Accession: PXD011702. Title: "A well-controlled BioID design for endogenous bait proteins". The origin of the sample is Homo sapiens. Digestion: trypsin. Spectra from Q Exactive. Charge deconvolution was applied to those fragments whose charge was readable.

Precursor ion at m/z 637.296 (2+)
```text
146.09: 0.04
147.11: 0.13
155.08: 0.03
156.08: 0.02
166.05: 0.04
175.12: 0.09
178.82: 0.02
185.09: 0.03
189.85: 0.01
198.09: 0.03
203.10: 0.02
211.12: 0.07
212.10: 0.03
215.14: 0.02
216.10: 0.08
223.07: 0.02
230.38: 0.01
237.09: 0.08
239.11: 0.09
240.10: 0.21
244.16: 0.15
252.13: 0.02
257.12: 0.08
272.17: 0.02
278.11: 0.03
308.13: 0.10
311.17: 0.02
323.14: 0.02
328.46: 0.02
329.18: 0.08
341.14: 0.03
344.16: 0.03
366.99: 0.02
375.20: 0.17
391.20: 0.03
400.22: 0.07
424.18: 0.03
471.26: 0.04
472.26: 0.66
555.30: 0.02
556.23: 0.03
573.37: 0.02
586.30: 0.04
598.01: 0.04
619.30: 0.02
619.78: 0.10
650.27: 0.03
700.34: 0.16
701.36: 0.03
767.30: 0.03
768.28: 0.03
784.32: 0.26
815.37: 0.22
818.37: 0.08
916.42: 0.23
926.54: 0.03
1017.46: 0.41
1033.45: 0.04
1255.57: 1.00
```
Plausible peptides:
* QQTTDNNPPMK | high, 99%
Modified residues: none
Calculated mass: 1272.5769 Da
Backbone bonds with an ion: 8 of 10
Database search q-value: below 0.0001
Protein: E3 ubiquitin-protein transferase RMND5A (RMND5A, Q9H871)
Location: 341-351
Order not fixed by the main ion series: P9-M10
What each peak is:
```text
146.09: 0.04 unassigned
147.11: 0.13 y1
155.08: 0.03 unassigned
156.08: 0.02 unassigned
166.05: 0.04 unassigned
175.12: 0.09 unassigned
178.82: 0.02 unassigned
185.09: 0.03 int. TT-H2O
189.85: 0.01 unassigned
198.09: 0.03 unassigned
203.10: 0.02 int. TT
211.12: 0.07 unassigned
212.10: 0.03 int. NP
215.14: 0.02 unassigned
216.10: 0.08 unassigned
223.07: 0.02 unassigned
230.38: 0.01 unassigned
237.09: 0.08 unassigned
239.11: 0.09 b2-H2O
240.10: 0.21 b2-NH3
244.16: 0.15 unassigned
252.13: 0.02 unassigned
257.12: 0.08 b2
272.17: 0.02 unassigned
278.11: 0.03 unassigned
308.13: 0.10 unassigned
311.17: 0.02 unassigned
323.14: 0.02 unassigned
328.46: 0.02 unassigned
329.18: 0.08 unassigned
341.14: 0.03 b3-NH3
344.16: 0.03 unassigned
366.99: 0.02 unassigned
375.20: 0.17 y3
391.20: 0.03 unassigned
400.22: 0.07 unassigned
424.18: 0.03 unassigned
471.26: 0.04 unassigned
472.26: 0.66 y4
555.30: 0.02 unassigned
556.23: 0.03 b5-H2O
573.37: 0.02 unassigned
586.30: 0.04 y5
598.01: 0.04 unassigned
619.30: 0.02 unassigned
619.78: 0.10 unassigned
650.27: 0.03 unassigned
700.34: 0.16 y6
701.36: 0.03 unassigned
767.30: 0.03 unassigned
768.28: 0.03 unassigned
784.32: 0.26 b7-H2O
815.37: 0.22 y7
818.37: 0.08 unassigned
916.42: 0.23 y8
926.54: 0.03 unassigned
1017.46: 0.41 y9
1033.45: 0.04 unassigned
1255.57: 1.00 unassigned
```